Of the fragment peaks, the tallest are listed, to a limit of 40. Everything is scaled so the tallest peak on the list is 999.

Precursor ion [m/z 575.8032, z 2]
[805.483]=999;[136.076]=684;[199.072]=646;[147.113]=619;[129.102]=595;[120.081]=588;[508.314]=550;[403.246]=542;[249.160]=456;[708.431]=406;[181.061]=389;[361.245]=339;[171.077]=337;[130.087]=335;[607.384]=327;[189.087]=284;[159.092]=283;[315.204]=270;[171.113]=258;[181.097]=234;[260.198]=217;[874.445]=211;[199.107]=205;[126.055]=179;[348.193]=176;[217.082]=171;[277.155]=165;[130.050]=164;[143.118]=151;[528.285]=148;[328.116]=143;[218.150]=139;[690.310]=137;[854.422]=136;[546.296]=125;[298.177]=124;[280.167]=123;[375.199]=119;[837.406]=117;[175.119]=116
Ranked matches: {"ESEPTVFTLK": "secure, 99%"}
Modified residues: none | Formula: C52H83N11O18 | Theoretical neutral mass: 1149.5918 Da | Mass error: +0.1 ppm | Explained intensity: 66% | Cleavages seen: 8 of 9 | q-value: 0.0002 | Observed mass: 1149.592 Da | Order not shown by the fragments: E1-S2
Fragment annotation: y1 = 147.113; y2 = 260.198; y3 = 361.245; y4 = 508.314; y5 = 607.384; y6 = 708.431; y7 = 805.483; y7²⁺ = 403.246; b2 = 217.082; y1-H2O = 129.102; y1-NH3 = 130.087; b2-H2O = 199.072; b3-H2O = 328.116; a2 = 189.087; int. PT-CO = 171.113; int. PT-H2O = 181.097; int. PT = 199.107; int. PTV-H2O = 280.167; int. PTV = 298.177; int. TVF = 348.193; int. PTVFT = 546.296; immonium F = 120.081

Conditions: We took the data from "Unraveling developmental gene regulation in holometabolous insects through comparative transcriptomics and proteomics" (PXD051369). The sample was sourced from Bombyx mori. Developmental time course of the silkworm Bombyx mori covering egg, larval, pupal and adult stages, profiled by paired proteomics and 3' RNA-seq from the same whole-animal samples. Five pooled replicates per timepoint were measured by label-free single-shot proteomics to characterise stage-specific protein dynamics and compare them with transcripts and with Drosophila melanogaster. Experimental condition: material: whole animal; time: pupa, day 3 post-pupation; stage: pupa. Digestion was done with trypsin. The mass spectrometer used was Orbitrap Exploris 480, with HCD as the fragmentation method.